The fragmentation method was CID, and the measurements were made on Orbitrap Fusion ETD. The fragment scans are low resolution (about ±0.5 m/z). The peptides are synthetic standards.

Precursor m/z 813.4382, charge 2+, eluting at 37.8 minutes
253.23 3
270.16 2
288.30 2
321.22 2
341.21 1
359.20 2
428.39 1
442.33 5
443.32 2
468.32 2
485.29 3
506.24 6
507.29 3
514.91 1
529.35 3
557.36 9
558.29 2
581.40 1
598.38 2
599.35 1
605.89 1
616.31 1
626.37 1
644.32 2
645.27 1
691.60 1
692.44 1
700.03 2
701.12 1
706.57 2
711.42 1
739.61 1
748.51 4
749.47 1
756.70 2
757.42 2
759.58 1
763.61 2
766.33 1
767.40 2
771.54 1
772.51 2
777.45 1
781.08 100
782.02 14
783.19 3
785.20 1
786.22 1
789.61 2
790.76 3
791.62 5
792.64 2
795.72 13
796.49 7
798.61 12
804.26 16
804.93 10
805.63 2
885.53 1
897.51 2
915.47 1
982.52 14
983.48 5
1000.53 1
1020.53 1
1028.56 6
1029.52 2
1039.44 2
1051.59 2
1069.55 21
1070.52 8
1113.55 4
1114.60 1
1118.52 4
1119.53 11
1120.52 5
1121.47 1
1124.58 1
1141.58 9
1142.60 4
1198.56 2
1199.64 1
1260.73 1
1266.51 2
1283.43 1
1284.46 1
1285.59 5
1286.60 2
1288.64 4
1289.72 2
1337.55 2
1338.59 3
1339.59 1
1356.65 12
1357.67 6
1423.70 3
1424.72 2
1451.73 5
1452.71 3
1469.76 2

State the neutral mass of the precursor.
First m/z − 1.00728, then × 2: 1624.862 Da.

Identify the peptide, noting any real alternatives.
LRASESPSSLIFYR [very strong, 99%]

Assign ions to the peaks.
{"y3": 485.29, "y4": 598.38, "y6": 798.61, "y8": 982.52, "y9": 1069.55, "y11": 1285.59, "y12": 1356.65, "b5": 557.36, "b6": 644.32, "b10": 1028.56, "b11": 1141.58, "b12": 1288.64, "b13": 1451.73, "y12-H2O": 1338.59, "b2-NH3": 253.23, "a5": 529.35, "a11": 1113.55, "a13": 1423.70, "p-H2O(2+)": 804.26, "b5 13C": 558.29, "b6 13C": 645.27, "y8 13C": 983.48, "b10 13C": 1029.52, "y9 13C": 1070.52, "b11 13C": 1142.60, "y11 13C": 1286.60, "b12 13C": 1289.72, "y12 13C": 1357.67, "b13 13C": 1452.71}

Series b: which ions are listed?
b5, b6, b10, b11, b12 and b13.

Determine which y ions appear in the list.
y3, y4, y6, y8, y9, y11 and y12.